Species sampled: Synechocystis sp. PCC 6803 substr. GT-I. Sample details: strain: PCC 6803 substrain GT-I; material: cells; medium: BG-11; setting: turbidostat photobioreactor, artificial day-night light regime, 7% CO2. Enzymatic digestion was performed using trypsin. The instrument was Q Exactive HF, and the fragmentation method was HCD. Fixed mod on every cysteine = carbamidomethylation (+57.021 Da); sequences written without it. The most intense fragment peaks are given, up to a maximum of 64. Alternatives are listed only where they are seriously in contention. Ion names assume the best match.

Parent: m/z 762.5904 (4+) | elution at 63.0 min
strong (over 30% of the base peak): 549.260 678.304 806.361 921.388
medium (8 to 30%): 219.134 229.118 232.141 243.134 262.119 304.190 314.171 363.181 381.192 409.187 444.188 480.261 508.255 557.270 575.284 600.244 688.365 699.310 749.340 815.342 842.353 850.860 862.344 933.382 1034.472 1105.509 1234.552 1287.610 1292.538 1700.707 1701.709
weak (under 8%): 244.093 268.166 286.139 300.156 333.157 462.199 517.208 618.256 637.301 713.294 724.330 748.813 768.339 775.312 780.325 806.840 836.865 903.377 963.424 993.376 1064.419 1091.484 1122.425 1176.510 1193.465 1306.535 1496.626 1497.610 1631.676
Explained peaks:
232.141: y2
363.181: y3
549.260: y4
678.304: y5
749.340: y6
806.361: y7
921.388: y8
1034.472: y9
1105.509: y10
1234.552: y11
262.119: b3
409.187: b4
508.255: b5
637.301: b6
768.339: b7
815.342: b15 2+
1700.707: b16
850.860: b16 2+
903.377: y8-H2O
842.353: b16-NH3 2+
381.192: a4
480.261: a5
229.118: int VE
243.134: int IE
244.093: int DGA
286.139: int LDG
300.156: int ALD
314.171: int AIE
444.188: int GAEW
1701.709: b16 isotope
Candidate: GFGFVEMSSDKEEDAAIEALDGAEWMGR
Posterior probability: 99%
Mass error: +0.0 ppm | Matched intensity: 74% | Bonds covered: 17 of 27 | Protein: RNA-binding protein (ssr1480, P73557) | Neutral mass: 3046.332 Da | Order not fixed by the main ion series: G1-G3, S8-A15, G27-R28